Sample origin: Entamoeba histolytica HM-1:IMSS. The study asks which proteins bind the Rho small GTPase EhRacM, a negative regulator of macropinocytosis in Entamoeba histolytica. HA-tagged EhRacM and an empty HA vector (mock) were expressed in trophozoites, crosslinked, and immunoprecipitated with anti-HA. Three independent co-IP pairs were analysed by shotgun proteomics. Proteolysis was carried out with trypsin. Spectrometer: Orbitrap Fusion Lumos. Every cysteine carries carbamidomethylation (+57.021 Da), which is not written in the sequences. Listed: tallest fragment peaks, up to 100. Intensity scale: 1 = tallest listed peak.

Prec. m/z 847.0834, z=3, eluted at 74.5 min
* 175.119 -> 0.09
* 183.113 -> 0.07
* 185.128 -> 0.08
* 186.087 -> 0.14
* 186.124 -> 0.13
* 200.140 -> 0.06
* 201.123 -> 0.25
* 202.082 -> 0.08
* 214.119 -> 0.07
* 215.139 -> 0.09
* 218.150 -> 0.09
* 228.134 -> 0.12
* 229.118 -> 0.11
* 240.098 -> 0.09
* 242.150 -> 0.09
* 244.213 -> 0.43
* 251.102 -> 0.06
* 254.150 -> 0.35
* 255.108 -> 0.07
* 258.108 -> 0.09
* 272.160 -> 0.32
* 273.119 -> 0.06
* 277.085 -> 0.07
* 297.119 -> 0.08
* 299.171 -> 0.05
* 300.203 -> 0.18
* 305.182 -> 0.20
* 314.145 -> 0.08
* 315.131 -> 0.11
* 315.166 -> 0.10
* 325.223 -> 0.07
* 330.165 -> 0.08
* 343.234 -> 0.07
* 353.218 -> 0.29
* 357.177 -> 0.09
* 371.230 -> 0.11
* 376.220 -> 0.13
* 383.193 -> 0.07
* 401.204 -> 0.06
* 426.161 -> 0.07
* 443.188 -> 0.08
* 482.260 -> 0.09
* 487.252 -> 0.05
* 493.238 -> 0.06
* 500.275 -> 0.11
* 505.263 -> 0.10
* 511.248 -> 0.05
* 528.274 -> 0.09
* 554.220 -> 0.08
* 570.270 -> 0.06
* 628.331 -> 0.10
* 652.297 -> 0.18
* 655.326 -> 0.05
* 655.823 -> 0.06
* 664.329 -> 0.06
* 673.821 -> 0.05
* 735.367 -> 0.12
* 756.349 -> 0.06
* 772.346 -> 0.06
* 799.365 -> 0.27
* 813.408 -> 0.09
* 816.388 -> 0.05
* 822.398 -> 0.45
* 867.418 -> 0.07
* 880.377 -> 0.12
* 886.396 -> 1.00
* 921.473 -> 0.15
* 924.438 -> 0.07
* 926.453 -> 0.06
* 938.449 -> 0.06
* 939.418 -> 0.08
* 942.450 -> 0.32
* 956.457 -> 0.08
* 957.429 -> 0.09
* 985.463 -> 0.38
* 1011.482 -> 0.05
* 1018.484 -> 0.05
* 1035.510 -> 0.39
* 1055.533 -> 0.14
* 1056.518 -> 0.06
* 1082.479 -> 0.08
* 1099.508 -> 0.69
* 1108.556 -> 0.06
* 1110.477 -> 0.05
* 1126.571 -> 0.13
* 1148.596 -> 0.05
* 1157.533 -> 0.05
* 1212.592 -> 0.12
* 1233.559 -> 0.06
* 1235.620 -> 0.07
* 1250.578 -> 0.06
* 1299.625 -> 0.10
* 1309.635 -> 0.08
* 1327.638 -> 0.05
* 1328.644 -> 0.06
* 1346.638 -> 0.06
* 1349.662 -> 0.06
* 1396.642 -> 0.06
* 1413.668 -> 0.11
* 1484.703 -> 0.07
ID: AVTVEQGQELANSLNVSFM[Oxidation]EASAK (confident, 99%)
Monoisotopic mass: 2538.2272 Da | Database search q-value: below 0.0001 | Protein match: Rab family GTPase (EHI_108610, A0A8U0WPG2) | Position in protein: 130-153 | Species: Entamoeba histolytica | Neutral mass: 2538.228 Da | Residues whose order the peaks leave open: A1-T3, G7-Q8, A23-K24
Identified fragments: {"185.128": "int(LA)", "186.087": "int(QG)", "186.124": "int(NV-28)", "200.140": "y2-18", "201.123": "y2-17", "202.082": "int(NS)", "214.119": "int(NV)", "218.150": "y2", "228.134": "int(LN)", "229.118": "int(VE)", "240.098": "int(EQ-18)", "254.150": "b3-18", "255.108": "int(ANS-18)", "258.108": "int(EQ)", "272.160": "b3", "273.119": "int(ANS)", "277.085": "int(M[Oxidation]E)", "297.119": "int(EQG-18)", "299.171": "int(LAN)", "305.182": "y3", "314.145": "int(QGQ)", "315.131": "int(EQG)", "315.166": "int(NSL)", "330.165": "int(TVE)", "343.234": "a4", "353.218": "b4-18", "357.177": "int(VEQ)", "371.230": "b4", "376.220": "y4", "443.188": "int(EQGQ)", "482.260": "b5-18", "487.252": "y5-18", "493.238": "y9(2+)", "500.275": "b5", "505.263": "y5", "628.331": "b6", "652.297": "y6", "735.367": "y7-64", "799.365": "y7", "813.408": "b8", "822.398": "y8-64", "886.396": "y8", "921.473": "y9-64", "924.438": "b9-18", "942.450": "b9", "956.457": "y18(2+)", "985.463": "y9", "1011.482": "y19-18(2+)", "1035.510": "y10-64", "1055.533": "b10", "1082.479": "y10-17", "1099.508": "y10", "1108.556": "b11-18", "1126.571": "b11", "1148.596": "y11-64", "1212.592": "y11", "1235.620": "y12-64", "1299.625": "y12", "1309.635": "b13-18", "1327.638": "b13", "1328.644": "b13+i", "1349.662": "y13-64", "1396.642": "y13-17", "1413.668": "y13", "1484.703": "y14"}